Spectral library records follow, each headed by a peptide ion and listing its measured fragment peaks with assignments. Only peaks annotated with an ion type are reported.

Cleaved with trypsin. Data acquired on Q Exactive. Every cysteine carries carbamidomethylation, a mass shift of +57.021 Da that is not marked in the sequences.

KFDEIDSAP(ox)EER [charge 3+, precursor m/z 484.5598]
158.091:2 "y1-NH3" / 175.118:16 "y1" / 185.055:7 "DS-H2O internal" / 203.065:2 "DS internal" / 215.102:10 "P(ox)E-CO internal" / 229.117:2 "ID internal" / 243.096:7 "P(ox)E internal" / 245.076:4 "DE internal" / 248.174:2 "a2" / 263.100:2 "FD internal" /
273.628:35 "y4²⁺" / 276.170:2 "b2" / 286.149:2 "y2-H2O" / 287.133:3 "y2-NH3" / 304.160:33 "y2" / 372.138:4 "P(ox)EE internal" / 373.185:2 "b3-H2O" / 391.196:6 "b3" / 392.143:5 "FDE internal" / 415.193:4 "y3-H2O" /
433.202:16 "y3" / 492.242:2 "a4" / 502.229:5 "b4-H2O" / 520.238:18 "b4" / 528.240:3 "y4-H2O" / 529.224:9 "y4-NH3" / 546.249:100 "y4" / 605.326:4 "a5" / 615.309:3 "b5-H2O" / 617.286:8 "y5" /
633.322:13 "b5" / 704.316:14 "y6" / 730.338:2 "b6-H2O" / 748.347:14 "b6" / 817.367:11 "b7-H2O" / 819.351:8 "y7" / 835.383:7 "b7"
Confidence in the match: 90%

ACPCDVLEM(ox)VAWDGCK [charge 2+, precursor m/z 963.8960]
204.079:22 "a2" / 232.073:27 "b2" / 307.141:16 "y2" / 318.145:4 "M(ox)VA internal" / 364.162:52 "y3" / 373.115:100 "PCD internal" / 472.184:53 "PCDV internal" / 479.189:32 "y4" / 585.265:20 "PCDVL internal" / 665.266:39 "y5" /
714.308:9 "PCDVLE internal" / 736.303:40 "y6" / 835.370:19 "y7" / 848.359:39 "y14²⁺" / 848.858:55 "y14²⁺ M+1" / 918.406:9 "y8-CH4SO" / 982.411:24 "y8" / 1047.449:28 "y9-CH4SO" / 1111.443:29 "y9" / 1224.532:49 "y10" /
1438.616:23 "y12" / 1631.704:8 "y14-CH4SO" / 1695.714:26 "y14"
Confidence in the match: 99%